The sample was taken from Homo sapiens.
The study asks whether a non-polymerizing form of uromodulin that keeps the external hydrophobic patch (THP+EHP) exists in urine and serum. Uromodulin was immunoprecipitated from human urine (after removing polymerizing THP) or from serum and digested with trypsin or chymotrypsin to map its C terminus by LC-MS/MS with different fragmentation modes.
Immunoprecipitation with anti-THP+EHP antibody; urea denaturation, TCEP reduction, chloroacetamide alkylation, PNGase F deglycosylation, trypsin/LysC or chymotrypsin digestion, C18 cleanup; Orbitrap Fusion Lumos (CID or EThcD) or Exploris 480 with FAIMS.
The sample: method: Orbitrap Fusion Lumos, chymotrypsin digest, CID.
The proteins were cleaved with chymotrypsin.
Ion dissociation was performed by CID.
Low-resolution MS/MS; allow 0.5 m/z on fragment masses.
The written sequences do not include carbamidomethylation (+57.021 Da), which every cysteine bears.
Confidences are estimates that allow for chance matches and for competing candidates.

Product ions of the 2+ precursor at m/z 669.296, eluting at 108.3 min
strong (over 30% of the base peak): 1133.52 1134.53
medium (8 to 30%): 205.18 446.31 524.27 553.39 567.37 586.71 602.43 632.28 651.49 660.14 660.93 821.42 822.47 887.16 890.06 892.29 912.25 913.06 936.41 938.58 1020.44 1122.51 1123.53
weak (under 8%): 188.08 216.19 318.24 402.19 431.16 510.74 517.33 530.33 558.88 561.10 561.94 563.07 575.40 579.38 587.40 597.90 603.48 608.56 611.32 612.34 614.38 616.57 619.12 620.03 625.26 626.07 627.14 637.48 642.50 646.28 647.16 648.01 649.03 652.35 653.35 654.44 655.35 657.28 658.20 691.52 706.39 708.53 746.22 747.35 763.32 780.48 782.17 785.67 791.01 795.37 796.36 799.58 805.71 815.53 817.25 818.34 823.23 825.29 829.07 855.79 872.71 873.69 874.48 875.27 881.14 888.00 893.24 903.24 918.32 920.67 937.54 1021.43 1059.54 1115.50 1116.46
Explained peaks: 205.18 [y1+ +W]; 318.24 [y2+ +I]; 446.31 [y3+ +K]; 575.40 [y4+ +E]; 706.39 [y5+ +M]; 821.42 [y6+ +D]; 936.41 [y7+ +D]; 1122.51 [y8+ +W]; 216.19 [b2+ +TN]; 402.19 [b3+ +W]; 517.33 [b4+ +D]; 632.28 [b5+ +D]; 763.32 [b6+ +M]; 892.29 [b7+ +E]; 1020.44 [b8+ +K]; 1133.52 [b9+ +I]; 567.37 [b9++]; 875.27 [b7-NH3+]; 1115.50 [b9-H2O+]; 1116.46 [b9-NH3+]; 660.14 [parent-H2O++]; 893.24 [b7+ isotope]; 937.54 [y7+ isotope]; 1021.43 [b8+ isotope]; 1123.53 [y8+ isotope]; 1134.53 [b9+ isotope]
Best hit: TNWDDMEKIW
How sure: 99%
Close rivals: -
Bond coverage: 8 of 9
Measured neutral mass: 1336.577 Da
Specificity: one end was not made by the enzyme
Residues whose order the peaks leave open: T1-N2